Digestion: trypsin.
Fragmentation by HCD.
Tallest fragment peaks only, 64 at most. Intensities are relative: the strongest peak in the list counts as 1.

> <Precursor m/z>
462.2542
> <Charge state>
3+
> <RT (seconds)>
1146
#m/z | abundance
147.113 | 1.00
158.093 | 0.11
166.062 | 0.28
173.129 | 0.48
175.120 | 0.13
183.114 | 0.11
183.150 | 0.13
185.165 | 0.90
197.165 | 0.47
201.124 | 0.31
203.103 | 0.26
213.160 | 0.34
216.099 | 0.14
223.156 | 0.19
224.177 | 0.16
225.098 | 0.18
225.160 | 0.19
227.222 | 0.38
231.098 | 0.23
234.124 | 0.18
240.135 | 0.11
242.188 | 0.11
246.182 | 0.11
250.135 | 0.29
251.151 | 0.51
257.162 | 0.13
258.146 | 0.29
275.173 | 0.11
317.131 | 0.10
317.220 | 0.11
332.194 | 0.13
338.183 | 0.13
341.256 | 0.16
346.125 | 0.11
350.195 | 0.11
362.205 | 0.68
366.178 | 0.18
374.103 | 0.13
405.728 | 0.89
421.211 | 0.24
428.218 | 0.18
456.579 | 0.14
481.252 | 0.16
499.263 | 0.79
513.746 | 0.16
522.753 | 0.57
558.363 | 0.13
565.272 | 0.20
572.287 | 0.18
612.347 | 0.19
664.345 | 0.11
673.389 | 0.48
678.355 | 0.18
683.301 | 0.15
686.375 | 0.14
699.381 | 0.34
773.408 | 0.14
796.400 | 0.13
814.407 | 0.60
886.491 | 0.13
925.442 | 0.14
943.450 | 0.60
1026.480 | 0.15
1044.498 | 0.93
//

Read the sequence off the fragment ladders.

The precursor appears at m/z 462.2542 with charge 3+; its neutral mass is 1383.741 Da.

y-ion series, C-terminus onward, starting at 19.018 (water plus a proton):
y1 147.113: +128.095 = K
y2 275.173: +128.060 = Q
y3 362.205: +87.032 = S
y4 499.263: +137.058 = H
y5 612.347: +113.084 = L/I
y6 699.381: +87.034 = S
y7 814.407: +115.026 = D
y8 943.450: +129.043 = E
y9 1044.498: +101.048 = T
From the final y ion to the whole peptide (MH+): 340.25 = a gap, left open

b series (read from the N-terminus; start 1.007, a proton):
b2 242.188: +241.181 = tentatively K + L/I, order unknown
b3 341.256: +99.068 = V
b 686.375: +345.119 = a gap, left open
b 773.408: +87.033 = S
b 886.491: +113.083 = L/I

What the steps support is {241.181}VTEDSLHSQK; they leave the rest open. Leu and Ile weigh the same, so both are written L.

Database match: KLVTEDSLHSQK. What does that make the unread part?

- KL: calculated 241.179, observed 241.181
Whole peptide: calculated 1383.736 Da, measured 1383.741.

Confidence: 99%
What each peak is:
| m/z | ion |
|---|---|
| 147.113 | y1 |
| 1044.498 | y9 |
| 185.165 | int(LV-CO) |
| 499.263 | y4 |
| 362.205 | y3 |
| 814.407 | y7 |
| 943.450 | y8 |
| 522.753 | y9++ |
| 173.129 | int(VT-CO) |
| 213.160 | int(LV) |
| 699.381 | y6 |
| 201.124 | int(VT) |
| 258.146 | y2-NH3 |
| 250.135 | y4++ |
| 203.103 | int(TE-CO) |
| 231.098 | int(TE) |
| 612.347 | y5 |
| 225.160 | b2-NH3 |
| 572.287 | y10++ |
| 225.098 | int(HS) |
| 224.177 | b2-H2O |
| 481.252 | y4-H2O |
| 513.746 | y9-H2O++ |
| 341.256 | b3 |
| 1026.480 | y9-H2O |
| 216.099 | int(SQ) |
| 686.375 | b6 |
| 773.408 | b7 |
| 456.579 | p-NH3+++ |
| 925.442 | y8-H2O |
| 796.400 | y7-H2O |
| 886.491 | b8 |
| 257.162 | y2-H2O |
| 338.183 | int(SLH) |
| 350.195 | y6++ |
| 242.188 | b2 |
| 275.173 | y2 |
| 346.125 | int(TED) |
| 183.114 | int(VT-H2O) |
Probably mixed in: LHDIQAVK, charge 2, m/z 462.27; its peaks: y2 246.182, b2 251.151, y3 317.220, b3 366.178, y5 558.363, y6 673.389, b6 678.355